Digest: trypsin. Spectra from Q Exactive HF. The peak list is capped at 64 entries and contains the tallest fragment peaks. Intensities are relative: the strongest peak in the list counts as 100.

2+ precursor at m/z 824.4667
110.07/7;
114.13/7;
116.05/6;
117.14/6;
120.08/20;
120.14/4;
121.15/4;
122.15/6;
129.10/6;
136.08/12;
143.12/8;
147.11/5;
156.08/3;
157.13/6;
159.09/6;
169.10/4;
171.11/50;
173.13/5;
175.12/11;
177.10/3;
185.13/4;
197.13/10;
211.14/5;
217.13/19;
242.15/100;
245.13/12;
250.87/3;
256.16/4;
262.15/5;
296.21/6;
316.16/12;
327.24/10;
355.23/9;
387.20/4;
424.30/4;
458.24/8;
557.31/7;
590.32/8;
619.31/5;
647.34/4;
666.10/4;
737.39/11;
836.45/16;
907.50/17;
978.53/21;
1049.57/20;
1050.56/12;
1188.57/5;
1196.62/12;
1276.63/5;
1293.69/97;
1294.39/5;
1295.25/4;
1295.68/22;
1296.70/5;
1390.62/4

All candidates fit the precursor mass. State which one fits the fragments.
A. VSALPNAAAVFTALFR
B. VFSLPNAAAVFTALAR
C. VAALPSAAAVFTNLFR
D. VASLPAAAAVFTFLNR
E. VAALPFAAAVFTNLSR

E, namely VAALPFAAAVFTNLSR. Matched b and y fragment ions: 1 for A, 1 for B, 7 for C, 2 for D and 14 for E.

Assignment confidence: 99%
Marked peaks:
- y1 +R, 175.12
- y2 +S, 262.15
- y5 +TNL, 590.32
- y6 +F, 737.39
- y7 +V, 836.45
- y8 +A, 907.50
- y9 +A, 978.53
- y10 +A, 1049.57
- y11 +F, 1196.62
- y12 +P, 1293.69
- y12^2+, 647.34
- b2 +VA, 171.11
- b3 +A, 242.15
- b4 +L, 355.23
- y2-17, 245.13
- a2, 143.12
- a4, 327.24
- internal AL-28, 157.13
- internal AL, 185.13
- internal LP, 211.14
- internal AAL, 256.16
- internal PFA, 316.16
- internal PFAA, 387.20
- internal PFAAA, 458.24
- immonium F, 120.08